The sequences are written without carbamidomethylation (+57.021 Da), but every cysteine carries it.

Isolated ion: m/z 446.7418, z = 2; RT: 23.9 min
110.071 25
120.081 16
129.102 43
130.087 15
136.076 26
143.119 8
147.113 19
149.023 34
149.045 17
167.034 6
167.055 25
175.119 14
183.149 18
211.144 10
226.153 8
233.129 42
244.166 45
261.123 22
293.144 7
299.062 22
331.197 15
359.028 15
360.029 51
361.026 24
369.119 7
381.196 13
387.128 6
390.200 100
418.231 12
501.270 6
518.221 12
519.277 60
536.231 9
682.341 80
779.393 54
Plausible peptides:
- IPYTSSPK - very high, 99%
Elemental formula: C41H65N9O13 | Calculated monoisotopic mass: 891.4702 Da | Precursor error: -1.3 ppm | Explained intensity: 67% | Neutral mass: 891.469 Da | Residues whose order the peaks leave open: none
Fragment annotation: 390.200 -> y7²⁺, 682.341 -> y6, 519.277 -> y5, 779.393 -> y7, 244.166 -> y2, 129.102 -> y1-H2O, 233.129 -> int(PY-CO), 136.076 -> imm. Y, 261.123 -> int(PY), 147.113 -> y1, 183.149 -> a2, 331.197 -> y3, 130.087 -> y1-NH3, 381.196 -> y7-H2O²⁺, 418.231 -> y4, 211.144 -> b2, 536.231 -> int(PYTSS), 226.153 -> y2-H2O, 501.270 -> y5-H2O

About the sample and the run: Proteolysis: trypsin. MS instrument: Orbitrap Fusion Lumos | fragmentation: HCD.